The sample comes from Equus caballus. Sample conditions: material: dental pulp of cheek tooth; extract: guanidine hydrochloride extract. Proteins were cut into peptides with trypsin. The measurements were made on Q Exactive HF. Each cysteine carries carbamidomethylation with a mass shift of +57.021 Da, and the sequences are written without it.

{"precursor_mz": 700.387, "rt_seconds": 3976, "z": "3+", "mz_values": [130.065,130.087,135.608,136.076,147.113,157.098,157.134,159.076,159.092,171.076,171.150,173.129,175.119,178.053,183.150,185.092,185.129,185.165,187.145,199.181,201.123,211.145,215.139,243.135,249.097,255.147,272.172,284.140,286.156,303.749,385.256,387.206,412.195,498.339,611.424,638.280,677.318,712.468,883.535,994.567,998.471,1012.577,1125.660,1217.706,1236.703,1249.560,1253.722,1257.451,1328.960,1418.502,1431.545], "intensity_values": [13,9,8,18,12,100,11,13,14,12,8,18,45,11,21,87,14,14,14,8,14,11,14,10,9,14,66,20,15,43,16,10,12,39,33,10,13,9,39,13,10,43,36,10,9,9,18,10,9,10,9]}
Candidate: SPLPWQHQLEGNTLIIPR (99%)
Formula: C96H151N27O26; Bond coverage: 11 of 17; Source protein: Basement membrane-specific heparan sulfate proteoglycan core protein (HSPG2, F7DMY7); Protein's organism: Equus caballus
Ions assigned: 175.119 [y1], 272.172 [y2], 385.256 [y3], 498.339 [y4], 611.424 [y5], 712.468 [y6], 883.535 [y8], 1012.577 [y9], 1125.660 [y10], 1253.722 [y11], 185.092 [b2], 255.147 [y2-17], 994.567 [y9-18], 1236.703 [y11-17], 157.098 [a2], 183.150 [int(PL-28)], 187.145 [int(TL-28)], 211.145 [int(PL)], 215.139 [int(TL)], 243.135 [int(LE)], 284.140 [int(PW)], 412.195 [int(PWQ)], 677.318 [int(PWQHQ)], 159.092 [imm W]